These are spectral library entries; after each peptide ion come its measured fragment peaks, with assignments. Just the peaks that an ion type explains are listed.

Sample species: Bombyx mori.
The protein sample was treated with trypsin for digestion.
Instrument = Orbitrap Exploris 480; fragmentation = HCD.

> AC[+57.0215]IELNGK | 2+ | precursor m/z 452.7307
102.0552 267 immonium E
129.1026 999 y1-H2O
130.0867 376 y1-NH3
133.0433 317 immonium C(cam)
147.1132 609 y1
204.0808 451 a2
204.1347 359 y2
232.0756 837 b2
301.1520 213 y3-NH3
318.1783 526 y3
414.2391 153 y4-NH3
431.2635 479 y4
542.2950 266 y5-H2O
560.3061 770 y5
673.3900 898 y6
Assignment confidence: very strong

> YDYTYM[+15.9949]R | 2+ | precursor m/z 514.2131
112.0871 47 immonium R-NH3
136.0760 999 immonium Y
158.0929 159 y1-NH3
175.1194 500 y1
251.1032 124 a2
279.0984 89 b2
421.2215 59 y3-CH4SO
485.2188 45 y3
522.2686 114 y4-CH4SO
586.2664 74 y4
685.3326 233 y5-CH4SO
749.3303 68 y5
800.3605 176 y6-CH4SO
864.3564 45 y6
Assignment confidence: very strong

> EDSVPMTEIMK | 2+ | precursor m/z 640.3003
147.1132 324 y1
169.1339 101 internal VP-CO
197.1293 81 internal VP
227.0671 138 b2-H2O
245.0773 129 b2
278.1538 78 y2
314.0995 331 b3-H2O
332.1097 139 b3
425.2152 174 y7++
459.1919 322 internal PMTE
572.2779 213 internal PMTEI
621.3300 150 y5
752.3709 113 y6
831.4071 116 y7-H2O
849.4237 999 y7
Assignment confidence: very strong

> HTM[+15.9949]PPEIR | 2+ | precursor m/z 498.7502
110.0716 999 immonium H
158.0928 61 y1-NH3
175.1196 302 y1
211.1207 60 a2
239.1145 220 b2
288.2039 279 y2
466.7524 94 parent-CH4SO++
489.7473 155 parent-H2O++
611.3542 378 y5
694.3921 224 y6-CH4SO
758.3902 135 y6
795.4404 209 y7-CH4SO
859.4388 147 y7
Assignment confidence: very strong